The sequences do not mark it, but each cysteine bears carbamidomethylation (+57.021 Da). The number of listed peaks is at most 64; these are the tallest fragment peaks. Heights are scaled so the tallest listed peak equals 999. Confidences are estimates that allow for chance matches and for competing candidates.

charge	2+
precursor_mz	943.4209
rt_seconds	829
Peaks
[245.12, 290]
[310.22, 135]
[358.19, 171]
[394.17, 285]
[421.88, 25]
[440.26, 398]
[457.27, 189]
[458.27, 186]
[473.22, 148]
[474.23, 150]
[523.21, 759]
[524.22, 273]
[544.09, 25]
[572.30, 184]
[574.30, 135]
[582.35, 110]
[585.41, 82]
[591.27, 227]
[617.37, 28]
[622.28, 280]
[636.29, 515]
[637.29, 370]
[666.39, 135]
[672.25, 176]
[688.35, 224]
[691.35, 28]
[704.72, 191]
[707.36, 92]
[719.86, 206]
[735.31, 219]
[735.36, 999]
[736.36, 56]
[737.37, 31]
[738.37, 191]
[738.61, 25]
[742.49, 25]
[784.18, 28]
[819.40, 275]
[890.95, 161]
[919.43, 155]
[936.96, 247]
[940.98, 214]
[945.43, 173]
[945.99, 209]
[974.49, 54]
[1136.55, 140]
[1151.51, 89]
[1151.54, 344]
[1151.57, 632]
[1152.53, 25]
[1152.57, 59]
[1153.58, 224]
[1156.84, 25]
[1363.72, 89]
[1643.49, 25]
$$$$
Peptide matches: {"YDDELVPTQQEEEYK": "90%"}
Monoisotopic mass: 1884.8265 Da
Mass error: +0.4 ppm
Intensity explained: 36%
From protein: Squalene synthase ERG9 (ERG9, P29704)
Organism: Saccharomyces cerevisiae
Observed mass: 1884.827 Da
Peaks accounted for: 310.22: y2, 1151.57: y9, 1363.72: y11, 394.17: b3, 523.21: b4, 636.29: b5, 735.36: b6, 707.36: a6, 524.22: b4 M+1, 736.36: b6 M+1, 1152.53: y9 M+1

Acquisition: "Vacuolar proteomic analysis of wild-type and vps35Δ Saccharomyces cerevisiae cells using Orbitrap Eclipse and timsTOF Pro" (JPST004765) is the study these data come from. The sample is from Saccharomyces cerevisiae. The sample: strain: BY4741; material: isolated vacuoles; genotype: vps35 deletion; time: stationary phase. The proteins had been digested by trypsin. Fragment tolerance: 0.5 m/z.